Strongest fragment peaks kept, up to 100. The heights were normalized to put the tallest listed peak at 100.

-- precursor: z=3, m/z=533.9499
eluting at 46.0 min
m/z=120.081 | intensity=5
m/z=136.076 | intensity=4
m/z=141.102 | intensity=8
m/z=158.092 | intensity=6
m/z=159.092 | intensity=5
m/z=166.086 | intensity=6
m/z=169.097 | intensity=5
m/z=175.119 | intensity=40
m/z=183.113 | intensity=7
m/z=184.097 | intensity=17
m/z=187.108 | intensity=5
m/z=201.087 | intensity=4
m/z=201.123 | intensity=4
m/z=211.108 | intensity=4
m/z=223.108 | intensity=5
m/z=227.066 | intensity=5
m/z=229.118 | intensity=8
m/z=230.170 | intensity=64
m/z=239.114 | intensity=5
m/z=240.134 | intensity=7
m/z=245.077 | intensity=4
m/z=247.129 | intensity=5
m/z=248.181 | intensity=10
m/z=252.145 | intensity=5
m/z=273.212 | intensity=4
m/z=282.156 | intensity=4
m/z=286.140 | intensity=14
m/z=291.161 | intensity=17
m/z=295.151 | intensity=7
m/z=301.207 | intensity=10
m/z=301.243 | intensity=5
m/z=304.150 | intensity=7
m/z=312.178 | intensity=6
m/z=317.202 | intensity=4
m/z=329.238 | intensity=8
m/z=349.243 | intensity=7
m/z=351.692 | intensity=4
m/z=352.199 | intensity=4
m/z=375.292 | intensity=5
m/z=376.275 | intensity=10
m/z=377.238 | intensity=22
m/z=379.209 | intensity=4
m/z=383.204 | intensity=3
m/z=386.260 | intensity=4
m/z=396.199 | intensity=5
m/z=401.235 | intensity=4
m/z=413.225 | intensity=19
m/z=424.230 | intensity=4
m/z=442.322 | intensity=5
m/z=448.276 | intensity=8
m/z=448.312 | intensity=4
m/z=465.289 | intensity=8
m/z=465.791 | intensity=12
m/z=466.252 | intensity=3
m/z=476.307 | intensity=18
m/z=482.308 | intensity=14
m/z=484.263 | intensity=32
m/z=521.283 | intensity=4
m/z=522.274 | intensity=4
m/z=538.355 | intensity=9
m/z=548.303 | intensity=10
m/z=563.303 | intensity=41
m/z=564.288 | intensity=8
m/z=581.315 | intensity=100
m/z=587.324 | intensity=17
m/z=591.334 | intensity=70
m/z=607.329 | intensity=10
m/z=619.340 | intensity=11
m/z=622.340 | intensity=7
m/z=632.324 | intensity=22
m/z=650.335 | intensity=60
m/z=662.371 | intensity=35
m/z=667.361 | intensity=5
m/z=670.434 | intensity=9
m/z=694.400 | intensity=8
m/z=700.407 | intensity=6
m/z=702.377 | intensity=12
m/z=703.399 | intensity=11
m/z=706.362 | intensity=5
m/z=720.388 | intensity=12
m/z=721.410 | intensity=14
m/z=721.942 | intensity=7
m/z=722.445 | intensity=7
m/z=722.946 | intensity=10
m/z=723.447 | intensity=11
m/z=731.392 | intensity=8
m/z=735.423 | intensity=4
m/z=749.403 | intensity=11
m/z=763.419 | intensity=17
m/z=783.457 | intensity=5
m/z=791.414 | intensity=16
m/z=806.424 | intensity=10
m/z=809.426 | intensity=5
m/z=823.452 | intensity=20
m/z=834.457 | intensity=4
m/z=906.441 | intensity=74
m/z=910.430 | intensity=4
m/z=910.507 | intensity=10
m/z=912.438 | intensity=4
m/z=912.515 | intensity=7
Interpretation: [TMT6plex]-FVDAEDLPATHR
Assignment confidence: very strong, 99%
Chemical formula: C68[13C]4H111N18[15N]O22
Calculated mass: 1598.8256 Da
Precursor mass error: +1.4 ppm
Protein match: Serine/threonine-protein kinase minibrain (mnb, P49657)
Matched peaks: 120.081 [imm F], 141.102 [internal-PA-CO], 158.092 [y1-NH3], 169.097 [internal-PA], 175.119 [y1], 201.087 [internal-AE], 201.123 [internal-DL-CO], 227.066 [internal-ED-H2O], 229.118 [internal-DL], 230.170 [tag ion], 239.114 [internal-TH], 245.077 [internal-ED], 282.156 [y5-H2O++], 286.140 [internal-VDA], 291.161 [y5++], 295.151 [y2-NH3], 312.178 [y2], 349.243 [a1], 377.238 [b1], 396.199 [y3-NH3], 413.225 [y3], 448.312 [a2], 466.252 [y4-H2O], 476.307 [b2], 484.263 [y4], 563.303 [y5-H2O], 564.288 [y5-NH3], 581.315 [y5], 591.334 [b3], 662.371 [b4], 694.400 [y6], 763.419 [a5], 791.414 [b5], 809.426 [y7], 906.441 [b6]

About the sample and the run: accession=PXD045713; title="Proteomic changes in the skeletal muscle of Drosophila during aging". The sample was sourced from Drosophila melanogaster. The enzyme used for digestion was trypsin. Tandem mass spectra were obtained on Orbitrap Fusion by means of HCD fragmentation.